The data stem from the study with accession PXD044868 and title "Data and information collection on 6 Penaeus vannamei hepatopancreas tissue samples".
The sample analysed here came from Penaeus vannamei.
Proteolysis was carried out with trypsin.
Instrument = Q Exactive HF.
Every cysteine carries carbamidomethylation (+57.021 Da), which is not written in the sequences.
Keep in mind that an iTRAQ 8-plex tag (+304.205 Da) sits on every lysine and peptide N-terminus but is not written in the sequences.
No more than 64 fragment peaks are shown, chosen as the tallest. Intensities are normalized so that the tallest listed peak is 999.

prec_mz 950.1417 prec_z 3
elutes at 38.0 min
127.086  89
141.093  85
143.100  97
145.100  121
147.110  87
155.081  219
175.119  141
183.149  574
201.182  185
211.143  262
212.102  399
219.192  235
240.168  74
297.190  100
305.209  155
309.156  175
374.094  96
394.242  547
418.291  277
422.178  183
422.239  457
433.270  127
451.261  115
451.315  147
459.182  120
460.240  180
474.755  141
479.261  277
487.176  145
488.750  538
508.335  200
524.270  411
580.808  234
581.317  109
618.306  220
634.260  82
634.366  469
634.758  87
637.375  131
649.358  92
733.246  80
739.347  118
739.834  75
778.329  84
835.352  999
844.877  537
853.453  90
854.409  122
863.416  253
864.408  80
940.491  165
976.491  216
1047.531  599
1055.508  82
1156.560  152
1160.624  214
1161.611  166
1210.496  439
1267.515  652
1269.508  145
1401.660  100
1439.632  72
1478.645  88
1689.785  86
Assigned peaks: 305.209 is whole tag | 433.270 is b1+ | 451.315 is y1+ | 508.335 is y2+ | 637.375 is y3+ | 853.453 is y5+ | 863.416 is b6+ | 940.491 is y6+ | 976.491 is b7+ | 1047.531 is b8+ | 1055.508 is y7+ | 1156.560 is y8+ | 1160.624 is b9+ | 1401.660 is y11+
Peptide matches: {"QSGGDNIAIMGVSSATDSSEEGK": "99%"}
PTMs: only the fixed ones; Elemental formula: C102[13C]14H194N32[15N]2O46S; Mass error: +0.5 ppm; Explained intensity: 19%; Source protein: SUN domain-containing protein (C7M84_017994, A0A3R7PZ44); Taxon: Penaeus vannamei